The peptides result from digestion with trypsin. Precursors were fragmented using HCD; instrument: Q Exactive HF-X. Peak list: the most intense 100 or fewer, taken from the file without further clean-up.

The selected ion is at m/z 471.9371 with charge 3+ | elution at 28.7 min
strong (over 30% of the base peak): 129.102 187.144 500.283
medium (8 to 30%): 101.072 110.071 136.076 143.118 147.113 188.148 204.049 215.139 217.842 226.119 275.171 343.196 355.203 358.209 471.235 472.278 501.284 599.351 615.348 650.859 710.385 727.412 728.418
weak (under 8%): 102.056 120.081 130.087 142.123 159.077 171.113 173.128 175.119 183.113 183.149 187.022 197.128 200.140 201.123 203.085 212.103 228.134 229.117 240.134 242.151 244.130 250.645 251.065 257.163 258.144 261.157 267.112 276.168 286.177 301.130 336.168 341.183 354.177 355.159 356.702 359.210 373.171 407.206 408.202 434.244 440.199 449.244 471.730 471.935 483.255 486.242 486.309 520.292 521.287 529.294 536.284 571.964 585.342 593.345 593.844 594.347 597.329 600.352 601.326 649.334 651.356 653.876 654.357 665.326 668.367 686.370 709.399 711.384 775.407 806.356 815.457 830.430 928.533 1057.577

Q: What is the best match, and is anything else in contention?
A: {"LDKELSIEKPNK": "firm, 99%"}

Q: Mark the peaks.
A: {"129.102": "y1-H2O", "358.209": "y3", "599.351": "b5", "650.859": "y11++", "615.348": "y5", "147.113": "y1", "201.123": "a2", "520.292": "b9-NH3++", "815.457": "y7", "686.370": "b6", "130.087": "y1-NH3", "593.345": "y10++", "471.935": "precursor+++", "244.130": "y2-NH3", "928.533": "y8", "600.352": "b5 isotope", "486.309": "y4", "593.844": "y10++ isotope", "651.356": "y11++ isotope", "102.056": "Imm-E", "359.210": "y3 isotope", "229.117": "b2", "668.367": "b6-H2O", "341.183": "y3-NH3", "1057.577": "y9", "261.157": "y2", "594.347": "y10++ 2nd isotope", "434.244": "y11+++", "597.329": "y5-H2O", "529.294": "y9++"}